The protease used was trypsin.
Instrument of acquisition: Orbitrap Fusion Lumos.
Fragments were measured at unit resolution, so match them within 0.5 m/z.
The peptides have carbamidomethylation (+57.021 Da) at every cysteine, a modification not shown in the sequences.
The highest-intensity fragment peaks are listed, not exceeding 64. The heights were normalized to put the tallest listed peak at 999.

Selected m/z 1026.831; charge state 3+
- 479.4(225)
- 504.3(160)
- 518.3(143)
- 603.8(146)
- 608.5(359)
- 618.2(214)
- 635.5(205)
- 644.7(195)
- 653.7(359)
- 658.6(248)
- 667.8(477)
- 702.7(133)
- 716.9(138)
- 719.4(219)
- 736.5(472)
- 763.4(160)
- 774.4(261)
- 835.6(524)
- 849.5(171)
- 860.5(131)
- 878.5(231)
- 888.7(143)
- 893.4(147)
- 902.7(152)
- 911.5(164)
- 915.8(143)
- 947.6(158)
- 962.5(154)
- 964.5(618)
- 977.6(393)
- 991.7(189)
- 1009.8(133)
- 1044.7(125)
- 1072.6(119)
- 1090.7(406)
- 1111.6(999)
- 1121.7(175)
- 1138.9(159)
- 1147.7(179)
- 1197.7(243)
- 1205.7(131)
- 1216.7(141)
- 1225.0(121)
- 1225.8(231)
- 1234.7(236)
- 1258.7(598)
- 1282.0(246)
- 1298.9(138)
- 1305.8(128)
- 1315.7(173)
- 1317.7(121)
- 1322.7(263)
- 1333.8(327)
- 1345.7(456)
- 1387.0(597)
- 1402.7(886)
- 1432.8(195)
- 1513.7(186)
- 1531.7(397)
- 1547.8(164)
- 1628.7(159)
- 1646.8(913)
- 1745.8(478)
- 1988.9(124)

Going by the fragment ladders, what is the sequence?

Precursor at m/z 1026.831 and 3+, hence neutral mass 3077.471 Da.

y series (read from the C-terminus; start 19.018, water plus a proton):
y? 479.4: +460.4 = a gap of unknown composition
y? 608.5: +129.1 = E
y? 736.5: +128.0 = K/Q
y? 835.6: +99.1 = V
y? 964.5: +128.9 = E
y? 1111.6: +147.1 = F
y? 1258.7: +147.1 = F
y? 1345.7: +87.0 = S
y? 1402.7: +57.0 = G
y? 1531.7: +129.0 = E
y? 1646.8: +115.1 = D
y? 1745.8: +99.0 = V
y? 1988.9: +243.1 = a gap (could be D + K/Q, or E + N, or G + W, or R + S, in either order)
Delta mass, final y ion to intact peptide (MH+): 1089.6 = a gap of unknown composition

In the b series, reading runs from the N-terminus and begins at a proton (1.007):
b? 504.3: +503.3 = a gap of unknown composition
b? 635.5: +131.2 = M
b? 763.4: +127.9 = K/Q
b? 878.5: +115.1 = D
b? 977.6: +99.1 = V
b? 1090.7: +113.1 = L/I
b? 1147.7: +57.0 = G
b? 1234.7: +87.0 = S
b? 1333.8: +99.1 = V
b? 1432.8: +99.0 = V
b? 1547.8: +115.0 = D

From these steps alone: <gap 503.3>M(K/Q)DVLGSVVDEGSFFEV(K/Q)E<gap 460.4>. L = Leu or Ile.

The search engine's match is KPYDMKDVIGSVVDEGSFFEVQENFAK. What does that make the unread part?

- KPYD: calculated 503.238, observed 503.3
- NFAK: calculated 460.243, observed 460.4
Its calculated mass is 3077.469 Da, and the precursor gives 3077.471.

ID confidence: confident
Peak identities: y9 1111.6 | y14 1646.8 | y12 1402.7 | y8 964.5 | y10 1258.7 | y7 835.6 | y15 1745.8 | b12++ 667.8 | y6 736.5 | y11 1345.7 | b9 1090.7 | y13 1531.7 | b8 977.6 | y5 608.5 | b12 1333.8 | b14++ 774.4 | b11 1234.7 | b7 878.5 | y4 479.4 | y6-NH3 719.4 | b11++ or b5-NH3 618.2 | b5 635.5 | b13 1432.8 | y13-H2O 1513.7 | b10 1147.7 | b12-H2O 1315.7 | b14 1547.8 | b4 504.3 | b6 763.4 | y8-NH3 947.6 | b11-H2O 1216.7 | b13++ 716.9 | b7-H2O 860.5 | a12 1305.8 | y18 1988.9 | b9-H2O 1072.6